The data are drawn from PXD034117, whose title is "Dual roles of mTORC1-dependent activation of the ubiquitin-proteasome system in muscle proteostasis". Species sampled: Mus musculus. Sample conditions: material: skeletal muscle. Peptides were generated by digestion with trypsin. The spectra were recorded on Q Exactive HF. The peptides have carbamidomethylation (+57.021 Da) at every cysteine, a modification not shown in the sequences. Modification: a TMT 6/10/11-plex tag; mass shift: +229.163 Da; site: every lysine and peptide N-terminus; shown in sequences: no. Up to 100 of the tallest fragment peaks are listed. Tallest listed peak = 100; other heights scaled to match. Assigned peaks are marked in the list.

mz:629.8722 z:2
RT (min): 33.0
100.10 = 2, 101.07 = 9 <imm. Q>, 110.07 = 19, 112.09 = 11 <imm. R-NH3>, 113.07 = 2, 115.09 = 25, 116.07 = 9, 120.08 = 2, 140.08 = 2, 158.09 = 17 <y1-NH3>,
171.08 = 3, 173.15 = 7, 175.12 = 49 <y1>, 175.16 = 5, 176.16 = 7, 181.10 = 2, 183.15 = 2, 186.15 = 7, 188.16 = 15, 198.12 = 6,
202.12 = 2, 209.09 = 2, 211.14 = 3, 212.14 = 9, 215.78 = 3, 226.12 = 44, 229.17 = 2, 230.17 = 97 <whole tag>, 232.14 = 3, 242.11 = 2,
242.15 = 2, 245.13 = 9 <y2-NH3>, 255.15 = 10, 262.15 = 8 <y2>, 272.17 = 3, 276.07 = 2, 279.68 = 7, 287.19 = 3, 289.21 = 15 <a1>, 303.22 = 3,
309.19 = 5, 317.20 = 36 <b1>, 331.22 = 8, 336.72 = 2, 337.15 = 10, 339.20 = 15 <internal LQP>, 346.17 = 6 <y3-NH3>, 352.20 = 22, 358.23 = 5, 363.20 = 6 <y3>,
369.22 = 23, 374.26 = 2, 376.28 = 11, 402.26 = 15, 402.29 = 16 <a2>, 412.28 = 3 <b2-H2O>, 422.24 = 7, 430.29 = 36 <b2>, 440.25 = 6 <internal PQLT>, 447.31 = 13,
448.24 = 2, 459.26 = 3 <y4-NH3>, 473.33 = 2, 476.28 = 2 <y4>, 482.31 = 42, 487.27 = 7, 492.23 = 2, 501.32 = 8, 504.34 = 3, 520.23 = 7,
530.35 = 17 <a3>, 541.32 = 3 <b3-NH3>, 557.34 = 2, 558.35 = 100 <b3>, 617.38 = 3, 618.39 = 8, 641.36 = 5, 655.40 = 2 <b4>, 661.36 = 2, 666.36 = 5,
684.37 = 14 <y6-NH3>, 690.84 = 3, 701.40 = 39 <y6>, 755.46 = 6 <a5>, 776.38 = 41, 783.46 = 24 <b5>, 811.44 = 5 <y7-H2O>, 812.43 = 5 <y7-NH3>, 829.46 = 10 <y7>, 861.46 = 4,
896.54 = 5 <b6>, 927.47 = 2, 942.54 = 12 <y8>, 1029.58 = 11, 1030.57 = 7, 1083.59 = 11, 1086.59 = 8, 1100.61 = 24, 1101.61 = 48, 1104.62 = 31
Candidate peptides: {"SLQPQLTSR": "99%"}
Molecular formula: C51[13C]4H96N15[15N]O17 | Theoretical neutral mass: 1257.7244 Da | Matched intensity: 48% | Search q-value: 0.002 | Species: Mus musculus | Neutral mass: 1257.730 Da | Termini: one end was not made by the enzyme | Order not fixed by the main ion series: none